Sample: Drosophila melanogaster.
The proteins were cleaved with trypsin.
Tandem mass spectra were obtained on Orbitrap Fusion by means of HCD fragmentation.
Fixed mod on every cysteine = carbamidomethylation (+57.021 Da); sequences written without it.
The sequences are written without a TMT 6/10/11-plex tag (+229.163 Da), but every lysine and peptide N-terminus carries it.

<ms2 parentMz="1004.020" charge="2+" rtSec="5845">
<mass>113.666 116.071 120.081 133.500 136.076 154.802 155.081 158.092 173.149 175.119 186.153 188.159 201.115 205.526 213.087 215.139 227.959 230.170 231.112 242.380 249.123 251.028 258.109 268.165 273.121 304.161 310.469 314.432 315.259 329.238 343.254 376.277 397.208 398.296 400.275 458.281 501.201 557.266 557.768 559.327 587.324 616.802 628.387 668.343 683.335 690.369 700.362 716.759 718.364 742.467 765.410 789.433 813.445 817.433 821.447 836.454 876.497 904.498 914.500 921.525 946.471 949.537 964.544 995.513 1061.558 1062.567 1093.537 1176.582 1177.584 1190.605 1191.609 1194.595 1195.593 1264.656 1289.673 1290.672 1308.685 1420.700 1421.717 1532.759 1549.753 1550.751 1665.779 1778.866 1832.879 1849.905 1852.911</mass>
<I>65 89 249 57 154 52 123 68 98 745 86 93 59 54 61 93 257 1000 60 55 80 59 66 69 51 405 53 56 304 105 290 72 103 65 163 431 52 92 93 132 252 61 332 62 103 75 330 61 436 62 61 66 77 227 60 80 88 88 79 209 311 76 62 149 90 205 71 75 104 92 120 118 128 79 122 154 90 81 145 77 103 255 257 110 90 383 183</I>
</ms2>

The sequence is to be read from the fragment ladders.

Precursor record: m/z 1004.020 | charge 2+ | neutral mass 2006.025 Da.

y ions: C-terminus first, starting mass water plus a proton (19.018):
y1 175.119: +156.101 = R
y2 304.161: +129.042 = E
y? 700.362: +396.201 = a stretch that the mass alone does not identify
y? 813.445: +113.083 = L/I
y? 914.500: +101.055 = T
y? 1061.558: +147.058 = F
y? 1190.605: +129.047 = E
y? 1289.673: +99.068 = V
y? 1420.700: +131.027 = M
y? 1549.753: +129.053 = E
Intact peptide (MH+) less the final y ion: 457.28 = a gap (could be D + L/I, or E + V, after taking off the terminal +229.16, in either order)

The b series is read from the N-terminus and starts from a proton (1.007):
b1 343.254: +342.247 = L/I with the terminal +229.16
b2 458.281: +115.027 = D
b3 587.324: +129.043 = E
b4 718.364: +131.040 = M
b5 817.433: +99.069 = V
b6 946.471: +129.038 = E
b7 1093.537: +147.066 = F
b8 1194.595: +101.058 = T

Together the steps give LDEMVEFTL[396.201 Da]ER, with each open stretch written as its mass. L stands for leucine or isoleucine, which have the same mass.

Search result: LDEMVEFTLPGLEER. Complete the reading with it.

Gap 396.201 -> PGLE (396.201)
The peptide's calculated mass is 2006.023 Da.

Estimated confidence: near certain, 99%
Annotation: 230.170 intact tag, 175.119 y1, 718.364 b4, 458.281 b2, 304.161 y2, 700.362 y6, 946.471 b6, 315.259 a1, 343.254 b1, 587.324 b3, 120.081 immonium F, 817.433 b5, 1290.672 y11 13C, 995.513 p-17^2, 559.327 a3, 1195.593 b8 13C, 155.081 int. PG, 1289.673 y11, 1191.609 y10 13C, 1194.595 b8, 1177.584 b8-18 13C, 683.335 y6-17, 1549.753 y13, 397.208 int. PGLE, 215.139 int. TL, 1190.605 y10, 1061.558 y9, 1420.700 y12, 249.123 int. FT, 914.500 y8, 813.445 y7, 690.369 a4, 1176.582 b8-18, 1093.537 b7, 268.165 int. LPG, 158.092 y1-17, 789.433 a5, 231.112 int. FT-18